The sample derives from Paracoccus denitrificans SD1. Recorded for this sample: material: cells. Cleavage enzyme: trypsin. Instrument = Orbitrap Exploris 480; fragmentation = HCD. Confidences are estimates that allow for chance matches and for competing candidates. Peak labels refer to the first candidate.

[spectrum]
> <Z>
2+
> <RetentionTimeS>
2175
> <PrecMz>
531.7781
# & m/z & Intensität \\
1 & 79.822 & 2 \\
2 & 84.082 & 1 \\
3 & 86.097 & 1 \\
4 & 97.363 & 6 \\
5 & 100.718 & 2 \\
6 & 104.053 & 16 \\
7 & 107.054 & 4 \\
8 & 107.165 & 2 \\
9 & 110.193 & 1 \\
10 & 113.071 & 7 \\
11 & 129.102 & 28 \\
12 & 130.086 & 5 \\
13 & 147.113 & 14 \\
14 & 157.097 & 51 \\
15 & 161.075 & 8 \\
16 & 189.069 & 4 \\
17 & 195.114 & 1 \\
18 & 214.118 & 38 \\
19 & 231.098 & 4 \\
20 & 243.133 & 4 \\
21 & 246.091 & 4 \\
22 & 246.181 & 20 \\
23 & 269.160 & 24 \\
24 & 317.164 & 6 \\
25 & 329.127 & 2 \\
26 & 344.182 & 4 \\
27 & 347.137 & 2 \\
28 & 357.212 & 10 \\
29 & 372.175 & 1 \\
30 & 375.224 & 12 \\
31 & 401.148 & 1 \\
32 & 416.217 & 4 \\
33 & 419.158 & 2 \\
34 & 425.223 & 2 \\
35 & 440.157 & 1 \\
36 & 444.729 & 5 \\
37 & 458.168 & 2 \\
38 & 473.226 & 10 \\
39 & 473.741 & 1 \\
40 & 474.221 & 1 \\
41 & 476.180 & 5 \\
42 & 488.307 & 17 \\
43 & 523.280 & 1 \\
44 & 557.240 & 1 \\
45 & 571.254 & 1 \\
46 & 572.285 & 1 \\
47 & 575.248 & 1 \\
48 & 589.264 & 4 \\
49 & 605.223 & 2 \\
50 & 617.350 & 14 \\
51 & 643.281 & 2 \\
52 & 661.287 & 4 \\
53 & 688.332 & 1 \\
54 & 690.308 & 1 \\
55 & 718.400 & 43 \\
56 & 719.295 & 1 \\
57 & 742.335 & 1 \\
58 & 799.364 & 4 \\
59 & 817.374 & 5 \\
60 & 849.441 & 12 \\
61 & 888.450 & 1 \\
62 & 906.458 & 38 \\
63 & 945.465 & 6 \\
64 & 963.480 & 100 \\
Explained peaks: y1 147.11, y2 246.18, y3 375.22, y4 488.31, y5 617.35, y6 718.40, y7 849.44, y7^2+ 425.22, y8 906.46, y9 963.48, b2 157.10, b3 214.12, b6 575.25, b7 688.33, b8 817.37, y1-17 130.09, y3-18 357.21, y7-18^2+ 416.22, y8-18 888.45, y8-18^2+ 444.73, y9-18 945.47, b6-18 557.24, b8-18 799.36, a2 129.10, internal GM-28 161.08, internal GM 189.07, internal TE 231.10, internal EI 243.13, internal GGM 246.09, internal TEI 344.18, internal GGMT 347.14, internal EIE 372.18, internal GMTE 419.16, internal TEIE 473.23, imm. K-17 84.08, imm. L/I 86.10, imm. M 104.05
First choice: VGGMTEIEVK
Estimated probability: 99%
Modified residues: none
Molecular formula: C45H79N11O16S
Theoretical neutral mass: 1061.5427 Da
Precursor error: -1.0 ppm
Share of listed intensity explained: 85%
Cleavages seen: 9 of 9
Protein's organism: Paracoccus denitrificans
Order not fixed by the main ion series: none